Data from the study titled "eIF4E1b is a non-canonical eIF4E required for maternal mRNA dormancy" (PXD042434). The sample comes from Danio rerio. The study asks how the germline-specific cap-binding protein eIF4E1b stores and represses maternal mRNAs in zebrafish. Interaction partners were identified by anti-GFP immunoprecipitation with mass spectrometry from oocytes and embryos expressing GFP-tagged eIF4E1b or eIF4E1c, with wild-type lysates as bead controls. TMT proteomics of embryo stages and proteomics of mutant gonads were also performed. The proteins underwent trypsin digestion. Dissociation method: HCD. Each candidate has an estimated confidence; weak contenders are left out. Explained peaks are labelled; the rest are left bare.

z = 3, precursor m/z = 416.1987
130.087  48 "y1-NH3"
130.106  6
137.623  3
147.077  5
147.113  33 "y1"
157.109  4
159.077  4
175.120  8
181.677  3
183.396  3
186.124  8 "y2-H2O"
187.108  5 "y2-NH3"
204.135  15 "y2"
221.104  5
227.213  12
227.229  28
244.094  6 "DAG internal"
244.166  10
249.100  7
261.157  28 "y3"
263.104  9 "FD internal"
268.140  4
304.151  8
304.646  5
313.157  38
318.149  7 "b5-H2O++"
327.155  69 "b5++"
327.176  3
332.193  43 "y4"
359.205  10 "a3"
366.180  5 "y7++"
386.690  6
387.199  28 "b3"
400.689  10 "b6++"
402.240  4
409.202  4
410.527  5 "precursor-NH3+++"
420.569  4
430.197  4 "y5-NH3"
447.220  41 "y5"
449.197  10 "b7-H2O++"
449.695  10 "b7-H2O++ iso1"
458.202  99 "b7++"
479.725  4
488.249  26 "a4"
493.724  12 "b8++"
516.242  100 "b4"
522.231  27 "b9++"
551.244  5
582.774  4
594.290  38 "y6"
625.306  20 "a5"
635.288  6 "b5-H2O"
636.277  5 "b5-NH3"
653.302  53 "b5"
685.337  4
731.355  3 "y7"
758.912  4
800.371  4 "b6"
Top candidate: RTEEHFDAGGK
Posterior probability: 0.99
Modified residues: none | Elemental formula: C52H79N17O19 | Protein: Angiotensin-converting enzyme (ace, E7FFA5) | Order not fixed by the main ion series: R1-E3